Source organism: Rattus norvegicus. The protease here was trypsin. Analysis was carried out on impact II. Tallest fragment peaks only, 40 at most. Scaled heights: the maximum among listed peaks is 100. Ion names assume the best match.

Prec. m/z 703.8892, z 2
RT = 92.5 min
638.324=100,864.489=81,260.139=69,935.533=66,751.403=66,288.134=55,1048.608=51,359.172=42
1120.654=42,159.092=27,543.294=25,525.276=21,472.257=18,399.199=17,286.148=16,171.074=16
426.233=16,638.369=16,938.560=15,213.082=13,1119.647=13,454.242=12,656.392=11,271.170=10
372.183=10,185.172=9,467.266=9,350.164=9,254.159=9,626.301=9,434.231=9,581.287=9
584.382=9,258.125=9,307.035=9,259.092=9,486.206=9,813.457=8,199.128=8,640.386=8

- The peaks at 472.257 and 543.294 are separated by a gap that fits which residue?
  Peak-to-peak difference 71.037; matches alanine (A), residue mass 71.037.

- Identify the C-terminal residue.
  Arginine, written R.

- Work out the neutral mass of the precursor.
  1405.764 Da, found by subtracting 1.00728 from the m/z and multiplying the difference by 2.

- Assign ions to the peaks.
  434.231 y4
638.324 y6 +GF
751.403 y7 +L
864.489 y8 +L
935.533 y9 +A
1048.608 y10 +L
1119.647 y11 +A
288.134 b2 +TW
359.172 b3 +A
472.257 b4 +L
543.294 b5 +A
454.242 b4-H2O
525.276 b5-H2O
638.369 b6-H2O
260.139 a2
258.125 internal WA
159.092 immonium W

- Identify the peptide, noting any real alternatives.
  TWALALLGFSATR - confident

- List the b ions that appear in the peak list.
  b2, b3, b4 and b5.

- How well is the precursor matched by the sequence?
  Referenced to the computed m/z of 703.8932, the error is -5.6 ppm.

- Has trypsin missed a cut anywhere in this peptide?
  None were missed.

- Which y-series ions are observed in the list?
  y4, y6, y7, y8, y9, y10 and y11.